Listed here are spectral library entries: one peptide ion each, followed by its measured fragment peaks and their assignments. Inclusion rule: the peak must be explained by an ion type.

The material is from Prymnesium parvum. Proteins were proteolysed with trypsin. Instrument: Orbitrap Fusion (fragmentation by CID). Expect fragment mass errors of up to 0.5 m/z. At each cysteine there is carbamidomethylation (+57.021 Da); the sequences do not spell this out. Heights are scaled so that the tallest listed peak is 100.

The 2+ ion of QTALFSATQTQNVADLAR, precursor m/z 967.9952
359.36;32 = y3
474.39;21 = y4
544.32;20 = b5-17
545.43;46 = y5
719.24;31 = b7
758.41;28 = y7
886.44;49 = y8
948.52;22 = b9
958.92;78 = precursor-18^2
987.67;36 = y9
1115.65;50 = y10
1116.84;13 = y10+i
1177.50;22 = b11
1216.66;100 = y11
1287.63;37 = y12
1373.74;26 = b13-17
1374.71;76 = y13
1390.66;23 = b13
1444.71;14 = b14-17
1521.75;25 = y14
1576.64;24 = b15
1742.85;14 = b17-18
ID confidence: high, 99%

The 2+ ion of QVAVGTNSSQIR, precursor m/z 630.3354
200.17;4 = a2
228.23;3 = b2
288.26;10 = y2
299.24;7 = b3
353.18;12 = y6^2
381.17;11 = b4-17
398.31;10 = b4
416.24;3 = y3
503.25;6 = y4
590.24;6 = y5
621.33;100 = precursor-18^2
687.34;3 = y6-17
704.34;12 = y6
844.39;14 = b9
862.46;48 = y8
961.49;9 = y9
1032.65;18 = y10
1068.56;3 = b11-17
ID confidence: high, 99%

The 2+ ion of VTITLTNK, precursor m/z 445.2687
147.13;6 = y1
173.15;25 = a2
183.13;3 = b2-18
201.19;61 = b2
261.22;5 = y2
296.15;30 = b3-18
314.24;4 = b3
345.25;12 = y3-17 or y6^2
362.11;15 = y3
415.23;6 = b4
436.27;42 = precursor-18^2
475.36;9 = y4
510.34;4 = b5-18
528.29;4 = b5
576.38;48 = y5
577.27;13 = y5+i
689.44;100 = y6
690.40;59 = y6+i
743.46;7 = b7
744.34;4 = b7+i
790.53;12 = y7
791.38;6 = y7+i
ID confidence: high, 99%

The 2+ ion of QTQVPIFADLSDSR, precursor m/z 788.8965
341.12;10 = b3-17
358.18;8 = b3
377.20;7 = y3
439.28;6 = b4-18
440.11;9 = b4-17
457.28;12 = b4
464.26;11 = y4
577.28;8 = y5
639.31;8 = a6
779.89;69 = precursor-18^2
867.36;5 = b8-18
910.54;10 = y8
1120.61;100 = y10
1219.69;10 = y11
ID confidence: high, 99%

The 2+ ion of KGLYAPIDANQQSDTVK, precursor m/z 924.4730
281.23;4 = b3-18
347.14;5 = y3
462.25;14 = y4 or b4
515.23;6 = b5-18
533.32;50 = b5
549.29;5 = y5
658.34;6 = y12^2
677.43;3 = y6
743.43;12 = b7
858.49;39 = b8
915.43;6 = precursor-18^2
919.52;4 = y8
990.61;50 = y9
991.46;7 = y9+i
1043.63;7 = b10
1105.44;13 = y10
1106.43;6 = y10+i
1171.60;6 = b11
1297.66;4 = y12-18
1299.73;8 = b12
1315.65;100 = y12
1316.61;48 = y12+i
1386.67;17 = y13 or b13
1501.67;9 = b14
1549.84;6 = y14
1550.81;3 = y14+i
ID confidence: high, 99%